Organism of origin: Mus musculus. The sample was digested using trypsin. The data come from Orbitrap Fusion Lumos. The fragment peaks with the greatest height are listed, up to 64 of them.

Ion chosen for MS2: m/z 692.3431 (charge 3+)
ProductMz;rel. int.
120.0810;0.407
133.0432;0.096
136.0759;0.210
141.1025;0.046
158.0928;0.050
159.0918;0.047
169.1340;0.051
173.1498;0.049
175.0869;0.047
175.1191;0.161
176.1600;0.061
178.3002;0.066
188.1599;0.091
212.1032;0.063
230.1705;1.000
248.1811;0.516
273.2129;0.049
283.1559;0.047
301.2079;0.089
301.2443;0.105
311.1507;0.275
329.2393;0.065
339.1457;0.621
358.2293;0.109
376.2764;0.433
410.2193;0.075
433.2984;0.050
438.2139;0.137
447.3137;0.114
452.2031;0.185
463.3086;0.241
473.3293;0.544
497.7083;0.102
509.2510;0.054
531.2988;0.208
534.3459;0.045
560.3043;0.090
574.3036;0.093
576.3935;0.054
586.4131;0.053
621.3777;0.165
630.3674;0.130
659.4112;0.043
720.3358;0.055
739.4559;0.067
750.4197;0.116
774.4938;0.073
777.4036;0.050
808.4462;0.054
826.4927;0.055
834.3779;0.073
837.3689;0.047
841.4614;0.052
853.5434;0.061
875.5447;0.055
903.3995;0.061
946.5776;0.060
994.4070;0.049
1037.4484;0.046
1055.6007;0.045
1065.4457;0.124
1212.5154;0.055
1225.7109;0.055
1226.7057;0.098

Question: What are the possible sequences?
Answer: {"[TMT6plex]-QW[Oxidation]C[Carbamidomethyl]NC[Carbamidomethyl]AFLESSAK[TMT6plex]": 0.90}

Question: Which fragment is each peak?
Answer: 376.2764 y1 | 447.3137 y2 | 534.3459 y3 | 621.3777 y4 | 750.4197 y5 | 358.2293 b1 | 560.3043 b2 | 720.3358 b3 | 834.3779 b4 | 994.4070 b5 | 1065.4457 b6 | 1212.5154 b7 | 1037.4484 a6 | 120.0810 F immonium | 133.0432 C(cam) immonium | 159.0918 W immonium | 230.1705 whole tag

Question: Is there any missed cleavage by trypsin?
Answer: It has none.

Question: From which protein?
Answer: Ras-related protein Rap-1A (Rap1a, P62835), residues 137 to 149; the same sequence is also encoded elsewhere (other genes: 1).